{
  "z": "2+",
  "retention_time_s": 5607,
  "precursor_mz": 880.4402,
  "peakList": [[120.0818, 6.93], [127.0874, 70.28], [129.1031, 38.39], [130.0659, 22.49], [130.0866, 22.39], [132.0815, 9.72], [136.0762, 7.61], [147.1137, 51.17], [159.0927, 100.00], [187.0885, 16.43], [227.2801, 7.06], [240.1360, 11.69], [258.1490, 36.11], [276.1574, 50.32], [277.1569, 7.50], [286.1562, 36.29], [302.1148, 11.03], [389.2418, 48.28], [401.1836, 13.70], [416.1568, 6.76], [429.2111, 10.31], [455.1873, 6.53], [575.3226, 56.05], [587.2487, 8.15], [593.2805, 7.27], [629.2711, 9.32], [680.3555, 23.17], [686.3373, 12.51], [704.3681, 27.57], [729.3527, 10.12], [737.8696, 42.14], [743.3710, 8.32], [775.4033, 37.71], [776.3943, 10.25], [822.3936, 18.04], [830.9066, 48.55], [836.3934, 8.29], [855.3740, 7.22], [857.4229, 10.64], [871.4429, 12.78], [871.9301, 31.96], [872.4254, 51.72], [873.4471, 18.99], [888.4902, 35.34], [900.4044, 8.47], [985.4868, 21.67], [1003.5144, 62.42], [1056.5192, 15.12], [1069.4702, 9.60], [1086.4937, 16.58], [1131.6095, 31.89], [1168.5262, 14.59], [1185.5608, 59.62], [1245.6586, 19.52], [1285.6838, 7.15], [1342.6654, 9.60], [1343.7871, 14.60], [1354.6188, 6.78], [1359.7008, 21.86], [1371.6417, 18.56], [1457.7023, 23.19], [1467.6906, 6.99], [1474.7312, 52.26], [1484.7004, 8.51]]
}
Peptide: VWDNNKDLAEWLEK 0.99
Mods: none
Monoisotopic mass: 1758.8577 Da
Error: +4.6 ppm
Intensity explained: 79%
Bonds covered: 13 of 13
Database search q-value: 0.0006
Protein match: Acetyl-CoA carboxylase 1 (ACACA, Q13085)
Position in protein: 2263-2276
Taxon: Homo sapiens
Residues the ladder does not order: none
Peak identities: y1 147.1137; y2 276.1574; y3 389.2418; y4 575.3226; y5 704.3681; y6 775.4033; y7 888.4902; y8 1003.5144; y9 1131.6095; y10 1245.6586; y11 1359.7008; y11(2+) 680.3555; y12 1474.7312; y12(2+) 737.8696; y13(2+) 830.9066; b2 286.1562; b3 401.1836; b5 629.2711; b8 985.4868; b9 1056.5192; b10 1185.5608; b10(2+) 593.2805; b11 1371.6417; y1-H2O 129.1031; y1-NH3 130.0866; y2-H2O 258.1490; y11-NH3 1342.6654; y12-NH3 1457.7023; y12-NH3(2+) 729.3527; y13-NH3(2+) 822.3936; b7-NH3 855.3740; b10-NH3 1168.5262; b11-NH3 1354.6188; b12-NH3 1467.6906; parent-H2O(2+) 871.4429; parent-NH3(2+) 871.9301; int(WD) 302.1148; int(WDN) 416.1568; imm W 159.0927; parent-NH3(2+) iso1 872.4254

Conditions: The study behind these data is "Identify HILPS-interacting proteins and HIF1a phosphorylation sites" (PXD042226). The sample was obtained from Homo sapiens. Conditions of this sample: material: RNA pull-down eluate; treatment: bait: biotinylated antisense HILPS RNA (control). Peptides were generated by digestion with trypsin. Instrument: Q Exactive (fragmentation by HCD).